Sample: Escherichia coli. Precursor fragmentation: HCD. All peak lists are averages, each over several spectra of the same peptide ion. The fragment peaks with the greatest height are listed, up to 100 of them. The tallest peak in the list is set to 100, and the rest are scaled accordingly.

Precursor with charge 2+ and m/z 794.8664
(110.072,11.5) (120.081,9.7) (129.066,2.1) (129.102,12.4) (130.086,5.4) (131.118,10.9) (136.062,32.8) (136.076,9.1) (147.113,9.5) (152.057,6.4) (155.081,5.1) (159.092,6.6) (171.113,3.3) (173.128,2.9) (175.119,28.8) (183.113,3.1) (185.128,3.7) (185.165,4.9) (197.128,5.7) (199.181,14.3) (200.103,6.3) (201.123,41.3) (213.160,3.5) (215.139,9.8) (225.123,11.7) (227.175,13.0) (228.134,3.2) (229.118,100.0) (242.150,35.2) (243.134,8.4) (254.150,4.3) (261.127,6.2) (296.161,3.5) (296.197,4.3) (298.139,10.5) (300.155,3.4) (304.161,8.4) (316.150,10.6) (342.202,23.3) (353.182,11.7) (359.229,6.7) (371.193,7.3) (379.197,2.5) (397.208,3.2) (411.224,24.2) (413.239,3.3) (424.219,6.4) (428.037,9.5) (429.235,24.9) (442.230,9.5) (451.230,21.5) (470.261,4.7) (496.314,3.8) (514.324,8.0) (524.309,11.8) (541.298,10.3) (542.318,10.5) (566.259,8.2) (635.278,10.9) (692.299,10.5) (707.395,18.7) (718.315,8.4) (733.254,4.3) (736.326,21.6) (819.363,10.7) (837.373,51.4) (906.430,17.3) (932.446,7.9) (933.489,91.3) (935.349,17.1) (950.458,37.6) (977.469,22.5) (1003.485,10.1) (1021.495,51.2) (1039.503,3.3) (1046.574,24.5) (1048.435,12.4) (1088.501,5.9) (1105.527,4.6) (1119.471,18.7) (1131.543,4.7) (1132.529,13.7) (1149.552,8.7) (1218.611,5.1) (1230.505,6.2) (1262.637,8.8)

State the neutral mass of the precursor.
In daltons, 1587.718, from (m/z − 1.00728) × 2.

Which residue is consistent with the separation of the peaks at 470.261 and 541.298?
The separation is 71.037, consistent with alanine (A) at residue mass 71.037.

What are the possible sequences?
VELQALTTS(ph)DFER
P(correct): 98%
Competing matches: none in contention

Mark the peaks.
120.081 imm. F | 175.119 y1 | 185.128 internal AL | 197.128 internal LT-H2O | 200.103 internal QA | 201.123 a2 | 215.139 internal LT | 225.123 internal EL-H2O | 229.118 b2 | 242.150 internal LQ | 243.134 internal EL | 304.161 y2 | 342.202 b3 | 353.182 internal ELQ-H2O | 371.193 internal ELQ | 442.230 internal ELQA | 451.230 y3 | 470.261 b4 | 541.298 b5 | 566.259 y4 | 635.278 y5-H3PO4 | 733.254 y5 | 736.326 y6-H3PO4 | 837.373 y7-H3PO4 | 935.349 y7 | 950.458 y8-H3PO4 | 1021.495 y9-H3PO4 | 1048.435 y8 | 1119.471 y9 | 1149.552 y10-H3PO4 | 1230.505 y10-NH3 | 1262.637 y11-H3PO4

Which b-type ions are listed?
b2, b3, b4 and b5.

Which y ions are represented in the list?
y1, y2, y3, y4, y5, y7, y8 and y9.